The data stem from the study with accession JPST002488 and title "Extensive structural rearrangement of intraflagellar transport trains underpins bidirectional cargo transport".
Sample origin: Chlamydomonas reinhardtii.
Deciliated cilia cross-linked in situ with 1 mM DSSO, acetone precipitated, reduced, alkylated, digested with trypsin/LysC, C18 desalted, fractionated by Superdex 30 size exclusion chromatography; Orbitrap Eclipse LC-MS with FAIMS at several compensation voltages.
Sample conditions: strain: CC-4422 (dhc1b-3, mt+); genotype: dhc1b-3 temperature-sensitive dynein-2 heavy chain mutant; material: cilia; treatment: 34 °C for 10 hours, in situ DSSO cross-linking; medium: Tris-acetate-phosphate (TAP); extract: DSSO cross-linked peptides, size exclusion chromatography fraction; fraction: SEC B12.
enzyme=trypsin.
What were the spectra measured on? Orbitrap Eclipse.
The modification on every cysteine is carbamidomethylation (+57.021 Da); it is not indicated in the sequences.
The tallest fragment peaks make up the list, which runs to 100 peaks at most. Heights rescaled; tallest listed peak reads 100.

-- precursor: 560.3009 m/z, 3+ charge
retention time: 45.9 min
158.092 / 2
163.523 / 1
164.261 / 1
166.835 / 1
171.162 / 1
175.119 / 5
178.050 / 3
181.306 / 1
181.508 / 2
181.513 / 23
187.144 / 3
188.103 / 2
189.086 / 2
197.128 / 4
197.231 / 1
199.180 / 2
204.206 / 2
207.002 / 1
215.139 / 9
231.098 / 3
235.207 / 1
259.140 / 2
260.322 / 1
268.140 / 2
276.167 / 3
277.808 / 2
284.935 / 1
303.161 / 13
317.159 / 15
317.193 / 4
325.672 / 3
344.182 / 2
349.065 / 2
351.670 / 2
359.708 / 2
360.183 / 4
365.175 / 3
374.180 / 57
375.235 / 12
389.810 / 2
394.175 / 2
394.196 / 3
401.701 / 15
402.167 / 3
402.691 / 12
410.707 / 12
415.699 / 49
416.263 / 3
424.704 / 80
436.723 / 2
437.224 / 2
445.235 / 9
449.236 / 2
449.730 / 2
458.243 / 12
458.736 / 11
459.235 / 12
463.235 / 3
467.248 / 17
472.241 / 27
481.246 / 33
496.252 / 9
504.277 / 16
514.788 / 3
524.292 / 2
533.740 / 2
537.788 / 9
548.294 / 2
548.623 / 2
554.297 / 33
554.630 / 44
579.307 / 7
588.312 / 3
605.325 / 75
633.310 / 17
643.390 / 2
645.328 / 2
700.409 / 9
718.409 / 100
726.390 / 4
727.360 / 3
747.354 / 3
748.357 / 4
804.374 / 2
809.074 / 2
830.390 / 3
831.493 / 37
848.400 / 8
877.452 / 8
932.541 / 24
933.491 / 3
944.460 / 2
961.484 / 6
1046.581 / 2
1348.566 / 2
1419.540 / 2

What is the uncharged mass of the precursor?
1677.881 Da, where the mass equals 3 times (m/z − 1.00728).

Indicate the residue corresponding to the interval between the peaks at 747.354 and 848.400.
The spacing of 101.046 matches threonine (T), whose residue mass is 101.048.

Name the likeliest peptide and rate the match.
  (pyro)-QRLDHNTIITEVTR (firm)

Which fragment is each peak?
y6 (718.409), b7++ (424.704), y5 (605.325), b6++ (374.180), b7-H2O++ (415.699), precursor-NH3+++ (554.630), y7 (831.493), b8++ (481.246), precursor-H2O+++ (554.297), b8-H2O++ (472.241), y8 (932.541), b5 (633.310), y4 (504.277), b5++ (317.159), y3 (375.235), b4 (496.252), b9++ (537.788), internal TI (215.139), b7 (848.400), b10-H2O++ (579.307), b8 (961.484), y1 (175.119), internal TI-H2O (197.128), internal TI-CO (187.144), b6 (747.354), y2 (276.167), b6-H2O++ (365.175), b7-H2O (830.390), internal TE (231.098), b10++ (588.312), a8 (933.491), y9-H2O++ (514.788), y2-NH3 (259.140), b2 (268.140), b8-NH3 (944.460), y6++ (359.708), y9 (1046.581), internal ITE (344.182), y1-NH3 (158.092)